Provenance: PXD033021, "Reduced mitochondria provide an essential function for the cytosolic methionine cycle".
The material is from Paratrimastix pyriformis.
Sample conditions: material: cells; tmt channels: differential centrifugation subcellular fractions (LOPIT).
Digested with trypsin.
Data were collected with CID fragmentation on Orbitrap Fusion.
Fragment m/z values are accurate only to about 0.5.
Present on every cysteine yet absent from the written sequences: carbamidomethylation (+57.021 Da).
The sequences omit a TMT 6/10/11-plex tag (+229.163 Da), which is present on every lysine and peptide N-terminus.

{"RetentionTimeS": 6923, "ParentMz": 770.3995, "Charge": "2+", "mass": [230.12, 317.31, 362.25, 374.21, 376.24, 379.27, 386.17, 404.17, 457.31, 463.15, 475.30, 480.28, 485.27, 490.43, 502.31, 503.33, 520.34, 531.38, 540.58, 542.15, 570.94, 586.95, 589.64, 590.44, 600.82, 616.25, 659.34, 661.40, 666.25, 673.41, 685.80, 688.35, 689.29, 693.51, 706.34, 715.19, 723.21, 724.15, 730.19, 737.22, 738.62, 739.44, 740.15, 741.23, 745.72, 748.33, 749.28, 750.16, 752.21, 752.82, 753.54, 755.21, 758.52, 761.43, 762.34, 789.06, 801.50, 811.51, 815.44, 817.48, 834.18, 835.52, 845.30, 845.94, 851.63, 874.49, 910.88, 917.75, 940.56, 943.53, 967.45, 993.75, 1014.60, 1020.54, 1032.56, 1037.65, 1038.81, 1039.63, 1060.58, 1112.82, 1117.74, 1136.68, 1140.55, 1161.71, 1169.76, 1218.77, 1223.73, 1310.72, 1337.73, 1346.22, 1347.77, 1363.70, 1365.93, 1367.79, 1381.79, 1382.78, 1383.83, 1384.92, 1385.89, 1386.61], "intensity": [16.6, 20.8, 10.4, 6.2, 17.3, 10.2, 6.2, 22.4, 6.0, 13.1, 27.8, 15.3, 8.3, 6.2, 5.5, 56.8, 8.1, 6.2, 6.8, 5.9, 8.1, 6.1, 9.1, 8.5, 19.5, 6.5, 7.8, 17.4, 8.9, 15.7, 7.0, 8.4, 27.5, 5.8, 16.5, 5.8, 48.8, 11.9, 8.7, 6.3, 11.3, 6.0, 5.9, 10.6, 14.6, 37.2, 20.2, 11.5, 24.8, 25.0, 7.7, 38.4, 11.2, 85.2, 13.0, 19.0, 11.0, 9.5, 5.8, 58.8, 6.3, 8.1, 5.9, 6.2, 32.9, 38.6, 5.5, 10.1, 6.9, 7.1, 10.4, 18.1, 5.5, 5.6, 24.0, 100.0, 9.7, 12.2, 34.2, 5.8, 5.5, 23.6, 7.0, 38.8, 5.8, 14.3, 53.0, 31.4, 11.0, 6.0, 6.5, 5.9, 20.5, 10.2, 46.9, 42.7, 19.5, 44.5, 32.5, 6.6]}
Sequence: SSVWQGWTGFR
Reliability: 99%
Calculated monoisotopic mass: 1538.7833 Da | Bonds covered: 9 of 10 | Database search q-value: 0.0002 | Protein: FAD-dependent oxidoreductase (PAPYR_1887, A0ABQ8UW21) | Position in protein: 205-215 | Taxon: Paratrimastix pyriformis | Residues whose order the peaks leave open: F10-R11
Peaks accounted for:
  1037.65 y8
  761.43 p-H2O^2
  817.48 b5
  503.33 b3
  1223.73 y10
  723.21 y6
  1161.71 b8
  874.49 b6
  1060.58 b7
  851.63 y7
  475.30 a3
  689.29 b4
  1136.68 y9
  404.17 b2
  317.31 b1
  661.40 a4
  376.24 a2
  706.34 y6-NH3
  480.28 y4
  1218.77 b9
  724.15 y6 isotope
  362.25 y3-NH3 or y6^2
  379.27 y3
  1038.81 y8 isotope
  666.25 y5
  485.27 b3-H2O
  1347.77 b10-H2O
  386.17 b2-H2O
  1020.54 y8-NH3